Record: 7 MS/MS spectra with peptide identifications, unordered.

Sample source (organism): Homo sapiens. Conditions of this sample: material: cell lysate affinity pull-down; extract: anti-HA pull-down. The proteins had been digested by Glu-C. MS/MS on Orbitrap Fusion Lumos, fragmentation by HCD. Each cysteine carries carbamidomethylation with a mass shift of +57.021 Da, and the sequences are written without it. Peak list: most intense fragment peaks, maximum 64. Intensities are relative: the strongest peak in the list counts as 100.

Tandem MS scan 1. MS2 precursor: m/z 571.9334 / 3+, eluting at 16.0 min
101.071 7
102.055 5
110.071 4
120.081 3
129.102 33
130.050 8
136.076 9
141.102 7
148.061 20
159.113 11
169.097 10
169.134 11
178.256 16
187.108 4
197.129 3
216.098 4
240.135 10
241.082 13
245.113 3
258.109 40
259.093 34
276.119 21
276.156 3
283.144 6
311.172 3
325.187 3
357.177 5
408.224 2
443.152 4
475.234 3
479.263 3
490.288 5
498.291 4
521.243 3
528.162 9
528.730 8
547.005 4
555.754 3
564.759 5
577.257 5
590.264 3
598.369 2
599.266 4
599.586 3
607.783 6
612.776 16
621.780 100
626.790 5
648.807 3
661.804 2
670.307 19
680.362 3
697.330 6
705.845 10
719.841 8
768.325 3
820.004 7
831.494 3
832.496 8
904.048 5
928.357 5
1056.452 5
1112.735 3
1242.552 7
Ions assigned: 148.061 (y1); 276.119 (y2); 187.108 (b2); 475.234 (b4); 521.243 (b9++); 564.759 (b10++); 1242.552 (b11); 621.780 (b11++); 670.307 (b12++); 719.841 (b13++); 130.050 (y1-H2O); 258.109 (y2-H2O); 259.093 (y2-NH3); 357.177 (y3-H2O); 169.097 (b2-H2O); 555.754 (b10-H2O++); 612.776 (b11-H2O++); 159.113 (a2); 169.134 (internal-PV-CO); 197.129 (internal-PV); 311.172 (internal-NPV); 325.187 (internal-PVQ); 101.071 (immonium Q); 102.055 (immonium E); 110.071 (immonium H)
Peptide: SVKCSVQHDSNPVQE
P(correct): 99%
Alternatives: -
Monoisotopic mass: 1712.7788 Da | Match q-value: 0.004

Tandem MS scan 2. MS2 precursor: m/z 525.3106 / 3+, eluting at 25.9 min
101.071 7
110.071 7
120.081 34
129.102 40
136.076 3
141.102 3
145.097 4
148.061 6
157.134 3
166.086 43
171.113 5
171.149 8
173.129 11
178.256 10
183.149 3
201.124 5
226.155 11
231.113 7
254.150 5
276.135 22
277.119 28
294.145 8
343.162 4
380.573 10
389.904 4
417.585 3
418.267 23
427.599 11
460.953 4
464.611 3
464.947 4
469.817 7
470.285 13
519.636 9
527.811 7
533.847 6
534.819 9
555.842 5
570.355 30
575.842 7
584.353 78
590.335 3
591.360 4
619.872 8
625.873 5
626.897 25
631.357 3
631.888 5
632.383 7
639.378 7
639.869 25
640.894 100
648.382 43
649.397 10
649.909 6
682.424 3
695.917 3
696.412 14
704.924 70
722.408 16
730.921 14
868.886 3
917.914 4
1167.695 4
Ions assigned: 166.086 (y1); 294.145 (y2); 730.921 (y13++); 171.113 (b2); 343.162 (b4); 534.819 (b10++); 1167.695 (b11); 584.353 (b11++); 640.894 (b12++); 704.924 (b13++); 276.135 (y2-H2O); 277.119 (y2-NH3); 722.408 (y13-NH3++); 575.842 (b11-NH3++); 631.888 (b12-H2O++); 632.383 (b12-NH3++); 695.917 (b13-H2O++); 696.412 (b13-NH3++); 519.636 (p-NH3+++); 470.285 (internal-RKGQ); 101.071 (immonium Q); 120.081 (immonium F)
Peptide: LGGDKKRKGQVIQF
P(correct): 99%
Alternatives: -
Monoisotopic mass: 1572.9100 Da | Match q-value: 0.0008

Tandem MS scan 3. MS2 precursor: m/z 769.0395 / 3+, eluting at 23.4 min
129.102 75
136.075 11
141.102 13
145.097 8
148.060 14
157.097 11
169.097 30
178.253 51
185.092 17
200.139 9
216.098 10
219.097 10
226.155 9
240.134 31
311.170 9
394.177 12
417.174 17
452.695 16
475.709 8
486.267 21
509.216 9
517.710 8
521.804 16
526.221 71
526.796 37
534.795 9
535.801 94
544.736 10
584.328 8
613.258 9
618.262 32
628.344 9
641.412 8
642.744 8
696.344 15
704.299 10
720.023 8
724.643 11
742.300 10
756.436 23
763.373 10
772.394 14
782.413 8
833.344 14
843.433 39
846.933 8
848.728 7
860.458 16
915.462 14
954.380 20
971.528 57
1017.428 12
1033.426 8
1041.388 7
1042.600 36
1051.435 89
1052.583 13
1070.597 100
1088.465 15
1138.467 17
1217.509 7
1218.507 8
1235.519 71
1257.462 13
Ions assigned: 148.060 (y1); 219.097 (y2); 613.258 (y5); 742.300 (y6); 954.380 (y8); 1051.435 (y9); 526.221 (y9++); 1138.467 (y10); 1235.519 (y11); 618.262 (y11++); 216.098 (b2); 772.394 (b7); 843.433 (b8); 971.528 (b9); 486.267 (b9++); 1070.597 (b10); 535.801 (b10++); 584.328 (b11++); 782.413 (b15++); 846.933 (b16++); 915.462 (b17++); 1033.426 (y9-H2O); 517.710 (y9-NH3++); 1217.509 (y11-H2O); 1052.583 (b10-H2O); 526.796 (b10-H2O++); 1042.600 (a10); 157.097 (internal-PS-CO); 185.092 (internal-PS); 200.139 (internal-AK); 704.299 (internal-PPDEHQ); 1218.507 (y11-H2O 13C)
Peptide: SQDLRATAKVPSPPDEHQEAE
P(correct): 99%
Alternatives: -
Monoisotopic mass: 2304.0982 Da | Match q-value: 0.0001

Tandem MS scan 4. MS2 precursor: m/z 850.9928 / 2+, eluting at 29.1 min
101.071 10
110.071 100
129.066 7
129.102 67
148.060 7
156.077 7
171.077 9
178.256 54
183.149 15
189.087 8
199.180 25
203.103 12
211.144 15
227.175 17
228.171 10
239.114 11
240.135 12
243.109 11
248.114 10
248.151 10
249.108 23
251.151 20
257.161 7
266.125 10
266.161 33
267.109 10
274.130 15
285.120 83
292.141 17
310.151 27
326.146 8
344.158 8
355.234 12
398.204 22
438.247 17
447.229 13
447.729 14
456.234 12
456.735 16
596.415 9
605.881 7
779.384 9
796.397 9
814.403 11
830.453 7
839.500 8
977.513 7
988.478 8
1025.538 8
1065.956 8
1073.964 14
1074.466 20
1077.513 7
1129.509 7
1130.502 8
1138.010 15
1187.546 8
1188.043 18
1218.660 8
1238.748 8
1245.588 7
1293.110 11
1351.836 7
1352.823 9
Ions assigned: 148.060 (y1); 249.108 (y2); 977.513 (y9); 1218.660 (y11); 227.175 (b2); 355.234 (b3); 596.415 (b5); 839.500 (b7); 1238.748 (b11); 1351.836 (b12); 199.180 (a2); 101.071 (immonium Q)
Peptide: IIQKLQDKATVLTTE
P(correct): 90%
Alternatives: -
Monoisotopic mass: 1699.9720 Da | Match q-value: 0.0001

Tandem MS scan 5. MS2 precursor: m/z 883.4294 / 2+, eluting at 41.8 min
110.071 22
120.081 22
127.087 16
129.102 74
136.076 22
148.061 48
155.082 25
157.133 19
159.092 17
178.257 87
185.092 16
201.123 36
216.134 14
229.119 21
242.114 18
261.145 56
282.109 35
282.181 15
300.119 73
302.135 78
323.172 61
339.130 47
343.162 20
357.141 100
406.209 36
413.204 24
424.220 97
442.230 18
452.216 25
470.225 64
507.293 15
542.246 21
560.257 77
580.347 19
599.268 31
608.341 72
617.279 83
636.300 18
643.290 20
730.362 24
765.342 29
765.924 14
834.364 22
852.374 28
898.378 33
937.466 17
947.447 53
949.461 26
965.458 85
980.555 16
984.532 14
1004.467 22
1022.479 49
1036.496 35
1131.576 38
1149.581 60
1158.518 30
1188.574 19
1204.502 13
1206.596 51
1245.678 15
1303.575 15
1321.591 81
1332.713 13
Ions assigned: 148.061 (y1); 261.145 (y2); 560.257 (y5); 617.279 (y6); 730.362 (y7); 1158.518 (y11); 282.181 (b3); 507.293 (b5); 608.341 (b6); 949.461 (b9); 1036.496 (b10); 1149.581 (b11); 1206.596 (b12); 542.246 (y5-H2O); 599.268 (y6-H2O); 1131.576 (b11-H2O); 157.133 (a2); 580.347 (a6); 242.114 (internal-GPS); 282.109 (internal-PSD-H2O); 300.119 (internal-PSD); 323.172 (internal-PPQ); 357.141 (internal-GPSD); 413.204 (internal-PSDL); 424.220 (internal-PPQT); 636.300 (internal-PPQTPD)
Peptide: ALPPQTPDESLGPSDLE
P(correct): 99%
Alternatives: -
Monoisotopic mass: 1764.8418 Da | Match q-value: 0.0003

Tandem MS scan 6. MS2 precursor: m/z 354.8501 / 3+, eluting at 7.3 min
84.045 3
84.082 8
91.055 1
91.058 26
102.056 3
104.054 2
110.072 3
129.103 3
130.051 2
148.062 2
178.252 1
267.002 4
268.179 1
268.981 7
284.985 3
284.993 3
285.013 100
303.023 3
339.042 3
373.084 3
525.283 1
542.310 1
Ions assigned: 148.062 (y1); 542.310 (b4); 130.051 (y1-H2O); 268.179 (b2-NH3); 525.283 (b4-NH3); 84.045 (immonium E-H2O); 84.082 (immonium K-NH3); 102.056 (immonium E); 104.054 (immonium M)
Peptide: KRQEKMNE
P(correct): 90%
Alternatives: -
Monoisotopic mass: 1061.5288 Da | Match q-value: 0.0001

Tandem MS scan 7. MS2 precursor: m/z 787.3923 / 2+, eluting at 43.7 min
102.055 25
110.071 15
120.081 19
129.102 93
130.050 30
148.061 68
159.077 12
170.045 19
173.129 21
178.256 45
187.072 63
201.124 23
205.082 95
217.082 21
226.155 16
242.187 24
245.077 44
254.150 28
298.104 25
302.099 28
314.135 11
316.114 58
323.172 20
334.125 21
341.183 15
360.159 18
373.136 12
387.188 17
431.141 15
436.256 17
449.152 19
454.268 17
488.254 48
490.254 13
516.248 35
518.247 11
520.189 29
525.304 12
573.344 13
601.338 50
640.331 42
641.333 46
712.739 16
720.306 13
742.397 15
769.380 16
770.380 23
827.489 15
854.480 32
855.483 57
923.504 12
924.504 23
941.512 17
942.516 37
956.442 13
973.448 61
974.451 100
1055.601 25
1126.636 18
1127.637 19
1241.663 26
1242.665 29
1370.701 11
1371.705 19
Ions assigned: 148.061 (y1); 205.082 (y2); 334.125 (y3); 449.152 (y4); 520.189 (y5); 720.306 (y7); 973.448 (y10); 242.187 (b2); 488.254 (b4); 601.338 (b5); 854.480 (b8); 941.512 (b9); 130.050 (y1-H2O); 187.072 (y2-H2O); 316.114 (y3-H2O); 431.141 (y4-H2O); 923.504 (b9-H2O); 573.344 (a5); 254.150 (internal-PGV); 302.099 (internal-DEG); 341.183 (internal-PGVS); 360.159 (internal-MDL); 373.136 (internal-ADEG); 387.188 (internal-SIAD); 454.268 (internal-PGVSI); 525.304 (internal-PGVSIA); 102.055 (immonium E)
Peptide: LKMDLPGVSIADEGE
P(correct): 99%
Alternatives: -
Monoisotopic mass: 1572.7705 Da | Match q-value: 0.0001